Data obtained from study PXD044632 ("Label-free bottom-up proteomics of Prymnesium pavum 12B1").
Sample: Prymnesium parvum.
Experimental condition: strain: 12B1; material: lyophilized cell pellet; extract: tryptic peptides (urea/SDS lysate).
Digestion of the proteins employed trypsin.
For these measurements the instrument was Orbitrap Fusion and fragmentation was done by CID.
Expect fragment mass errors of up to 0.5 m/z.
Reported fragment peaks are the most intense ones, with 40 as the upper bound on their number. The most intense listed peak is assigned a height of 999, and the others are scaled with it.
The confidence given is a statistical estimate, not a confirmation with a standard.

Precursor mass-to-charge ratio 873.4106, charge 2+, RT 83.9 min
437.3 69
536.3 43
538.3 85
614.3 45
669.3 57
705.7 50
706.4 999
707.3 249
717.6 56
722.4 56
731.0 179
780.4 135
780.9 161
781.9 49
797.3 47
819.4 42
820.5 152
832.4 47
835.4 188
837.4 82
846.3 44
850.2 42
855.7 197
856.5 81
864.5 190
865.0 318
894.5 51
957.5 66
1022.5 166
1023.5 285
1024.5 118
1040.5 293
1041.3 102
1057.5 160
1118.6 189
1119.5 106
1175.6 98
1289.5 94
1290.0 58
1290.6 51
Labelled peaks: 437.3 is y3 +FDR, 538.3 is y4 +T, 706.4 is y6 +PA, 835.4 is y7 +E, 1118.6 is y9 +PW, 1175.6 is y10 +G, 1289.5 is y12 +GG, 731.0 is y14²⁺ +GN, 780.4 is y15²⁺ +V, 1040.5 is b11, 894.5 is b10-NH3, 1022.5 is b11-H2O, 1023.5 is b11-NH3, 864.5 is p-H2O²⁺, 1024.5 is b11-NH3 13C, 1041.3 is b11 13C, 1119.5 is y9 13C
Call: SVVGNGGGPWEPATFDR
Reliability: confident, 99%
Theoretical neutral mass: 1744.8169 Da; Precursor mass error: -5.9 ppm; Intensity explained: 61%; Cleavages seen: 9 of 16; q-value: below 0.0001; Protein match: Vacuolar protein sorting-associated protein 45 (AB1Y20_012903, A0AB34IJQ6); Precursor neutral mass: 1744.807 Da; Order not fixed by the main ion series: S1-V2, G4-N5, P9-W10, P12-A13, F15-R17